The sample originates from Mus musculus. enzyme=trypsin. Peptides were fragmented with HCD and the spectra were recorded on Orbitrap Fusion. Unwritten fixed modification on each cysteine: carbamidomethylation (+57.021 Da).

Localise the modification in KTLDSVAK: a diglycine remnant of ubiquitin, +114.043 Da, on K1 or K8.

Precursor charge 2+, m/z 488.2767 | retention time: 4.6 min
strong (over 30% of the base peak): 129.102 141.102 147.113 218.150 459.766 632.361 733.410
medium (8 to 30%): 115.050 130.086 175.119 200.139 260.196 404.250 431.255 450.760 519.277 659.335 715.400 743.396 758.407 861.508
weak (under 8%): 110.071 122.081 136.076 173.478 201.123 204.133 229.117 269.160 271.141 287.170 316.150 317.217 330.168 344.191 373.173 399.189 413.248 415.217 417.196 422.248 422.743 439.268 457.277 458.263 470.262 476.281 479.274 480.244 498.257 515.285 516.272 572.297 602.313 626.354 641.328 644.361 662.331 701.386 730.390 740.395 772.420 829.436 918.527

The site of modification is K1; the peptide is K[GG]TLDSVAK. y1 at 147.113, y6 at 632.361 and y7 at 733.410 can be explained by K1 but not by K8.

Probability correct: 0.99
Ion assignments: y1-H2O (129.102), y1-NH3 (130.086), y1 (147.113), y2-H2O (200.139), y2-NH3 (201.123), y2 (218.150), int. LD (229.117), int. LDS (316.150), y3 (317.217), b5++ (330.168), b2 (344.191), int. DSVA (373.173), y4 (404.250), b7++ (415.217), int. TLDS (417.196), b3-H2O (439.268), b3 (457.277), parent-H2O++ (479.274), y5 (519.277), b4 (572.297), y6 (632.361), b5-H2O (641.328), b5 (659.335), y7-H2O (715.400), y7 (733.410), b6-H2O (740.395), b6 (758.407), b7 (829.436)